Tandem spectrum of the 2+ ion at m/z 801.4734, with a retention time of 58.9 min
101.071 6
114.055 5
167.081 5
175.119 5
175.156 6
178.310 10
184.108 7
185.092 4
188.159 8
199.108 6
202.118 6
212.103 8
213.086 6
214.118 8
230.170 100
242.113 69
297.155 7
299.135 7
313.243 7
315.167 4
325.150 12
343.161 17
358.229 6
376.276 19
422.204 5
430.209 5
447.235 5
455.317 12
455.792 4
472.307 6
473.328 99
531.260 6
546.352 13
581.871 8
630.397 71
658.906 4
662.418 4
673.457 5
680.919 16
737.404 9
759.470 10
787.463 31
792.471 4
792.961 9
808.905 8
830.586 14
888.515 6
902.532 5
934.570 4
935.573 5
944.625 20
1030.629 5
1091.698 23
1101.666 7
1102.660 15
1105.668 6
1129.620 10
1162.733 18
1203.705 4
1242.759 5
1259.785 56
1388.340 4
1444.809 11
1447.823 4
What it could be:
1. [Acetyl]-AQTPAFNK[TMT6plex]PK[TMT6plex], 0.99
PTMs: acetylation on the N-terminus, a TMT 6/10/11-plex tag on K8 and a TMT 6/10/11-plex tag on K10
Elemental formula: C68[13C]8H122N16[15N]2O19
Precursor error: -1.3 ppm
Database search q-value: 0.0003
Protein's organism: Mus musculus
Order taken from the database: none
Ion assignments:
y1 +K[TMT6plex] 376.276
y2 +P 473.328
y3 +K[TMT6plex] 830.586
y4 +N 944.625
y5 +F 1091.698
y5²⁺ 546.352
y6 +A 1162.733
y6²⁺ 581.871
y7 +P 1259.785
y7²⁺ 630.397
y8²⁺ +T 680.919
b1 +[Acetyl]-A 114.055
b2 +Q 242.113
b3 +T 343.161
b8 1129.620
y2-H2O 455.317
y7-NH3 1242.759
b3-H2O 325.150
b4-H2O 422.204
a2 214.118
a3 315.167
prec-H2O²⁺ 792.471
prec-NH3²⁺ 792.961
TP internal 199.108
PAFN internal 430.209
NK[TMT6plex] internal 472.307
PAFNK[TMT6plex] internal 787.463
immonium Q 101.071
tag ion 230.170

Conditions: The sample analysed here came from Mus musculus. Sample details: material: jejunal tissue. The protein sample was treated with trypsin for digestion. Spectra were recorded on Orbitrap Fusion Lumos using HCD fragmentation.